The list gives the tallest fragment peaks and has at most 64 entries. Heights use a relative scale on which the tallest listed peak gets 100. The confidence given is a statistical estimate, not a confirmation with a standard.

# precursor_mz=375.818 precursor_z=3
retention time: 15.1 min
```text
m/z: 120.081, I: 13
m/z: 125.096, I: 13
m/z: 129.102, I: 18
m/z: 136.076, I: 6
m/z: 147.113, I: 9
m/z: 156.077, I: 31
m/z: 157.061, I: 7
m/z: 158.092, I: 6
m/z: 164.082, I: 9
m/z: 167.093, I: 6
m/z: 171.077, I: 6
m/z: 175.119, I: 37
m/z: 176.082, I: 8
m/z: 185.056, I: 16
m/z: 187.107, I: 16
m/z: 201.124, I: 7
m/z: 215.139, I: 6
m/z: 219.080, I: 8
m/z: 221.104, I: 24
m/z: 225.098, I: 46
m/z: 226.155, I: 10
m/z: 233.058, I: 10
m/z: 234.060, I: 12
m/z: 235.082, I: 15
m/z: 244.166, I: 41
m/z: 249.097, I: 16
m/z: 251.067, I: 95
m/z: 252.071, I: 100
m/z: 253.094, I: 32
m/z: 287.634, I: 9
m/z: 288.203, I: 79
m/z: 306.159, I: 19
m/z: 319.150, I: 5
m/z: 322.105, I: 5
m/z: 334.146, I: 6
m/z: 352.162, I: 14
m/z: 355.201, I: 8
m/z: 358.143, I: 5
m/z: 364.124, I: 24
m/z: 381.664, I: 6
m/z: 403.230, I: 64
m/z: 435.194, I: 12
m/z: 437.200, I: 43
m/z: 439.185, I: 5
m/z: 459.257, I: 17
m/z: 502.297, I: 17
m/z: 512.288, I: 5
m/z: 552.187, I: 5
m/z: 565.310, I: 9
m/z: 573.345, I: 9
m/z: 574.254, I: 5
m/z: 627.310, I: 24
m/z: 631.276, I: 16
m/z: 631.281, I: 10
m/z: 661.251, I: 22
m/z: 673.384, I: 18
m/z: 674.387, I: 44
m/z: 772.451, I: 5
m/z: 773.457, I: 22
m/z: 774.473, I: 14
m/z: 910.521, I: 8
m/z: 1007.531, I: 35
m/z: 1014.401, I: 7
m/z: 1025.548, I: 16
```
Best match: [Gln->pyro-Glu]-QHDMGHMMR (99%)
Modifications: cyclisation to pyroglutamate on the N-terminus | Monoisotopic mass: 1124.4314 Da | Share of listed intensity explained: 17% | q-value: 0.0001 | Organism: Homo sapiens | Precursor neutral mass: 1124.432 Da
Interpreted peaks: 158.09 -> y1-NH3, 175.12 -> y1, 221.10 -> a2, 249.10 -> b2, 287.63 -> y4^2+, 306.16 -> y2, 364.12 -> b3, 381.66 -> y6^2+, 437.20 -> y3, 552.19 -> b5, 574.25 -> y4, 631.28 -> y5, 1014.40 -> y8

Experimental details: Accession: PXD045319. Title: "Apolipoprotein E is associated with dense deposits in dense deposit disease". The sample was prepared from Homo sapiens. Sample details: material: laser-microdissected glomeruli (FFPE kidney biopsy). Digestion was done with trypsin.